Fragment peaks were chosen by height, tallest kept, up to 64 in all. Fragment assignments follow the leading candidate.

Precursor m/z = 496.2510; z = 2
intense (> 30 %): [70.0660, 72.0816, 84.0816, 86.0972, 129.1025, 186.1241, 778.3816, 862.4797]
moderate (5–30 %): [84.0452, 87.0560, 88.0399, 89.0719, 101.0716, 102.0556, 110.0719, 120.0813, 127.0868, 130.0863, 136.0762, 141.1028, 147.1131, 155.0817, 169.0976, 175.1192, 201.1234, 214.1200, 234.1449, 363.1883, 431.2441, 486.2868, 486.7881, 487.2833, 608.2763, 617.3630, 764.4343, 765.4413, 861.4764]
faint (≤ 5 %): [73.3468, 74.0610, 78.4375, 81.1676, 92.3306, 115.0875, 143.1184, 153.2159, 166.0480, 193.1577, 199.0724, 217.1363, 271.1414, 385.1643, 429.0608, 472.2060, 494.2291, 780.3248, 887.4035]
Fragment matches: 147.1131 [y1] | 234.1449 [y2] | 363.1883 [y3] | 494.2291 [y4] | 608.2763 [y5] | 778.3816 [y7] | 214.1200 [b2] | 271.1414 [b3] | 129.1025 [y1-18] | 130.0863 [y1-17] | 87.0560 [a1] | 186.1241 [a2] | 72.0816 [Imm-V] | 84.0452 [Imm-E-18] | 84.0816 [Imm-K-17] | 86.0972 [Imm-L/I] | 102.0556 [Imm-E]
Sequence: NVGINMESK 0.99
PTMs: none
Formula: C40H70N12O15S
Error: +7.1 ppm
Share of listed intensity explained: 59%
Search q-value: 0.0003
From protein: Telomere-associated protein RIF1 (Rif1, Q6PR54)
Location: 1361-1369
Species: Mus musculus
Measured neutral mass: 990.487 Da

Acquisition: Source organism: Mus musculus. The sample: strain: F9; tumor type: teratocarcinoma; extract: membrane-enriched fraction. The digest was prepared with trypsin. Precursors were fragmented using HCD; instrument: Q Exactive.